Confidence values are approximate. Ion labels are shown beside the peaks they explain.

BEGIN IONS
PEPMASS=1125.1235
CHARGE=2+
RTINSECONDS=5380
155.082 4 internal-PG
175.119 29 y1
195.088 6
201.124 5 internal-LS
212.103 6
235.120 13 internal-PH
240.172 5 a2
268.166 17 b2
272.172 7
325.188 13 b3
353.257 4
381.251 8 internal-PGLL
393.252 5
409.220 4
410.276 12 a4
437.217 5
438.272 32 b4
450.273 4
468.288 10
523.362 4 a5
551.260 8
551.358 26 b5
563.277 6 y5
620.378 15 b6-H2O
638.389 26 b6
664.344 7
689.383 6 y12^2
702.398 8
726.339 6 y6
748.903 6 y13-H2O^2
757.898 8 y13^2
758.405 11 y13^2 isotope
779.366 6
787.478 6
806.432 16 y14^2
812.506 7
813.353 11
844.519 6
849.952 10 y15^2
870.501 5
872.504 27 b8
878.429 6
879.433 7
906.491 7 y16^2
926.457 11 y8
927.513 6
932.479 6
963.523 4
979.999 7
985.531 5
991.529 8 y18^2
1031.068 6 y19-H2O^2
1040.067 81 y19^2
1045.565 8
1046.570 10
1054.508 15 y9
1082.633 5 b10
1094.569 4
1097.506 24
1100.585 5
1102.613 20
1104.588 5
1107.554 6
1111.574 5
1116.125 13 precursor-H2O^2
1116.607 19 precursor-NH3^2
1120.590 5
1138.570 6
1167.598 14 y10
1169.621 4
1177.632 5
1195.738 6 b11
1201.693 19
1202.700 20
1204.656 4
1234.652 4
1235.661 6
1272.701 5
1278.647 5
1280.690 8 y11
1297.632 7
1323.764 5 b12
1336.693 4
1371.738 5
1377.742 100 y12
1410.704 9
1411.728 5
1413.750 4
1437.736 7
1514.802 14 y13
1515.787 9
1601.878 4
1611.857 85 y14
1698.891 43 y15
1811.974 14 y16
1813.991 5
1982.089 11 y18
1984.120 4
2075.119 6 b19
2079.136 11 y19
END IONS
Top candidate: [Carbamidomethyl]-IPGLLSPHPLLQLSYTATDR (75%)
Precursor neutral mass: 2248.232 Da

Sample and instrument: Derived from Homo sapiens. Recorded for this sample: material: anti-Flag immunoprecipitate from whole-cell lysate; extract: Flag affinity pull-down, SDS-PAGE gel bands. Peptides were generated by digestion with trypsin. Instrument: Q Exactive HF; fragmentation: HCD.